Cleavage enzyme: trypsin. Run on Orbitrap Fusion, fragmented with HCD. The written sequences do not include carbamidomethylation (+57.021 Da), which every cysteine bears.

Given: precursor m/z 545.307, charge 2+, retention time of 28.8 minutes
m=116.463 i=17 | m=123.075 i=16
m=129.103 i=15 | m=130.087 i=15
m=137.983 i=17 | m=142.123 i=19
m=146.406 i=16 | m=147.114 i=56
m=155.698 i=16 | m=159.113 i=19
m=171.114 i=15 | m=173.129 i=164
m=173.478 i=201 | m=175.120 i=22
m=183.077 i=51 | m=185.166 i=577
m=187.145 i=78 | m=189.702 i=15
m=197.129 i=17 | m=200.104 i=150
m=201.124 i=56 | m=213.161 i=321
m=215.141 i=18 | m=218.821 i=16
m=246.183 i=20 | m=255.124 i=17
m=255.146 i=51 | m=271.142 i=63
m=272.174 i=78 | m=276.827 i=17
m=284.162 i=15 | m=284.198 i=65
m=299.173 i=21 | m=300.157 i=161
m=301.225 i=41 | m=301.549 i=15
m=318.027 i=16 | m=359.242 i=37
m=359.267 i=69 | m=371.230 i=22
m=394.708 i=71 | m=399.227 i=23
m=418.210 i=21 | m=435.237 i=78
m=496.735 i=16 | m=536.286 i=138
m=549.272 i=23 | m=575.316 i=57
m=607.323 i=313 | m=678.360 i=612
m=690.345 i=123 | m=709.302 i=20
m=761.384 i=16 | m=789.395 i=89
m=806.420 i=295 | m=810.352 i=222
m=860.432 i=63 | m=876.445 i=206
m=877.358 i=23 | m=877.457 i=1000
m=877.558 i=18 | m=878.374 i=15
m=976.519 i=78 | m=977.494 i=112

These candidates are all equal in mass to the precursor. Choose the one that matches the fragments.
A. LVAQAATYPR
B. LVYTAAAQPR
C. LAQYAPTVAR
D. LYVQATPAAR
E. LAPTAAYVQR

Candidate A.

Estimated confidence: 0.99
Peaks accounted for: 175.120 = y1 +R, 272.174 = y2 +P, 435.237 = y3 +Y, 536.286 = y4 +T, 607.323 = y5 +A, 678.360 = y6 +A, 806.420 = y7 +Q, 877.457 = y8 +A, 976.519 = y9 +V, 213.161 = b2 +LV, 284.198 = b3 +A, 255.146 = y2-NH3, 418.210 = y3-NH3, 789.395 = y7-NH3, 394.708 = y7-H2O++, 860.432 = y8-NH3, 185.166 = a2, 171.114 = internal-VA, 200.104 = internal-AQ, 271.142 = internal-AQA, 299.173 = internal-VAQ
Probably mixed in: ITSVDTDALR (2+, m/z 545.79): 215.141 = b2, 359.242 = y3, 575.316 = y5, 690.345 = y6, 876.445 = y8, 977.494 = y9